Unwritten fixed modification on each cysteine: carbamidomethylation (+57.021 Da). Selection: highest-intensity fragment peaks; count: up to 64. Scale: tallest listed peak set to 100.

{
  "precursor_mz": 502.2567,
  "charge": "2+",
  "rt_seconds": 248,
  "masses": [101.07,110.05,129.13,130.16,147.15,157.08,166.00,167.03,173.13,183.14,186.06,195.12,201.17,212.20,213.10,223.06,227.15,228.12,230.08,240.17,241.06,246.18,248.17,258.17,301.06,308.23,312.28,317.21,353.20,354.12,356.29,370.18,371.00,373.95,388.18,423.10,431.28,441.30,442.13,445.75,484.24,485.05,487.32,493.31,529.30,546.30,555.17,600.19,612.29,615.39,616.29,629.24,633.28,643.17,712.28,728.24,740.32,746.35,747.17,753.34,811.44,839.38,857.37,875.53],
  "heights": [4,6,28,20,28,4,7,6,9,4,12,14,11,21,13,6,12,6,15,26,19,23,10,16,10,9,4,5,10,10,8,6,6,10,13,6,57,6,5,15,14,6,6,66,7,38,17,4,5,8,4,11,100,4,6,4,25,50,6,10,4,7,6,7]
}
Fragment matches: y1 +K (147.15), y2 +V (246.18), y4 +GQ (431.28), y5 +D (546.30), y6 +S (633.28), y6 2+ (317.21), y7 +L (746.35), y7 2+ (373.95), y8 +E (875.53), b2 +QE (258.17), b8 (857.37), y1-H2O (129.13), y3-H2O (356.29), y5-NH3 (529.30), y6-H2O (615.39), b2-H2O (240.17), b3-H2O (353.20), b3-NH3 (354.12), b4-NH3 (441.30), b5-H2O (555.17), b6-H2O (612.29), b7-H2O (740.32), b8-H2O (839.38), a1 (101.07), a2 (230.08), prec-H2O 2+ (493.31), y7 13C (747.17)
First choice: QELSDGQVK (confident, 99%)
Chemical formula: C41H70N12O17
Calculated mass: 1002.4982 Da
Precursor mass error: +0.7 ppm
Intensity explained: 64%
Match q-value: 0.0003
Order taken from the database: G6-Q7

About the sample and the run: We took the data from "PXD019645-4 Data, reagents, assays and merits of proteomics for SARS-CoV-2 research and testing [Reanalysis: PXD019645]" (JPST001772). enzyme=trypsin. Source instrument: Orbitrap Fusion Lumos. Fragments were measured at unit resolution, so match them within 0.5 m/z.